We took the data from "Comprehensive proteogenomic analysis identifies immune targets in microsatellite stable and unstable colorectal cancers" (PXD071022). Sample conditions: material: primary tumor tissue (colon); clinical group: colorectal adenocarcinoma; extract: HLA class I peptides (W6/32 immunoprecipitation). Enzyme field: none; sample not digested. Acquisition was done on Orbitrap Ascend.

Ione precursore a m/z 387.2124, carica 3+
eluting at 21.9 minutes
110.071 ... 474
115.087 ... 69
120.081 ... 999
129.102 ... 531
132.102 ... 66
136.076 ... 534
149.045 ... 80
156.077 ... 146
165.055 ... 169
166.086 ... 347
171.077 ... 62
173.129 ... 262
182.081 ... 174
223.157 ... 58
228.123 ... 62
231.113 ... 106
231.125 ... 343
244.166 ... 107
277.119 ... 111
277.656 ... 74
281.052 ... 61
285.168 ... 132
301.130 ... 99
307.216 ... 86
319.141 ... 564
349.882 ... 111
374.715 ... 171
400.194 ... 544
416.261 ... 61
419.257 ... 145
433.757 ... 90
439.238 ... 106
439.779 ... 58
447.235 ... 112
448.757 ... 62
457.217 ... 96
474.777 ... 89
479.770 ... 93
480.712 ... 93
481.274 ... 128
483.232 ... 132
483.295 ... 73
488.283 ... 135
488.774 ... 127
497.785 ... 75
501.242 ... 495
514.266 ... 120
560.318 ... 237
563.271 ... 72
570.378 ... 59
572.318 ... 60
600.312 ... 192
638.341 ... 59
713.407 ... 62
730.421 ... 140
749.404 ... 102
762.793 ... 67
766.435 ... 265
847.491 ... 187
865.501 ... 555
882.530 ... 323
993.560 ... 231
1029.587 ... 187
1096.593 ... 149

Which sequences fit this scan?
RQDTVIKHY
Probability correct: 99%

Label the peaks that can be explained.
ion	m/z
y2	319.14
b3	400.19
Imm-Y	136.08
b4	501.24
Imm-H	110.07
y4	560.32
b5	600.31
y1	182.08
b4-18	483.23
b2	285.17
y3	447.24
y2-18	301.13
a5	572.32